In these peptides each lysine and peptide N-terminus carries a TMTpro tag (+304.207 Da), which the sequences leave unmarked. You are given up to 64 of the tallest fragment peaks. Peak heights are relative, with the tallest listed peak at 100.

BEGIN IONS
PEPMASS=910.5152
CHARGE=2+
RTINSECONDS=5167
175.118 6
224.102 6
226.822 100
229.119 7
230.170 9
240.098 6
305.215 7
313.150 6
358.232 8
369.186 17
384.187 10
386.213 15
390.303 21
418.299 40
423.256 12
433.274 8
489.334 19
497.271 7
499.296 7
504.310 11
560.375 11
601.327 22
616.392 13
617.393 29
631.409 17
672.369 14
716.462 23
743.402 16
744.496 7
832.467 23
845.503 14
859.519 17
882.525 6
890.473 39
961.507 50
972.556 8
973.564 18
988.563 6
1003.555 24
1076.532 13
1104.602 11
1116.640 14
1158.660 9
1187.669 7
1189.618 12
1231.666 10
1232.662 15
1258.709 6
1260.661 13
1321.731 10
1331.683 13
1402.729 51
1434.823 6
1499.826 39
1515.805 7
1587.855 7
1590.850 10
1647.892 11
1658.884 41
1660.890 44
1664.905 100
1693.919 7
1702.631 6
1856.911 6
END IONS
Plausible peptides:
#1 IAAALDELGYIPNR - secure, 99%
Mods: only the fixed ones
Formula: C76[13C]7H135N19[15N]2O24
Theoretical neutral mass: 1819.0164 Da
Error: -0.3 ppm
Intensity explained: 34%
Bonds covered: 11 of 13
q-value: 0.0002
Interpreted peaks: 1402.729 -> y13 | 961.507 -> y8 | 418.299 -> b1 | 832.467 -> y7 | 390.303 -> a1 | 489.334 -> b2 | 631.409 -> b4 | 859.519 -> b6 | 369.186 -> y3-NH3 | 386.213 -> y3 | 1260.661 -> y11 | 1076.532 -> y9 | 1331.683 -> y12 | 1189.618 -> y10 | 560.375 -> b3 | 1321.731 -> b10 | 1158.660 -> b9 | 499.296 -> y4 | 305.215 -> whole tag | 744.496 -> b5 | 988.563 -> b7 | 1434.823 -> b11 | 175.118 -> y1
Likely co-fragmented peptide: QALVEQMQPGSAALIFAAPEVTR, 3+, precursor 911.16. Ions: 504.310 -> b2 | 601.327 -> y5 | 617.393 -> b3 | 672.369 -> y6 | 716.462 -> b4 | 743.402 -> y7 | 845.503 -> b5 | 890.473 -> y8 | 973.564 -> b6 | 1003.555 -> y9 | 1104.602 -> b7 | 1116.640 -> y10 | 1187.669 -> y11 | 1232.662 -> b8 | 1258.709 -> y12 | 1499.826 -> y15

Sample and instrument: Digestion protease: trypsin. Source instrument: Orbitrap Fusion Lumos.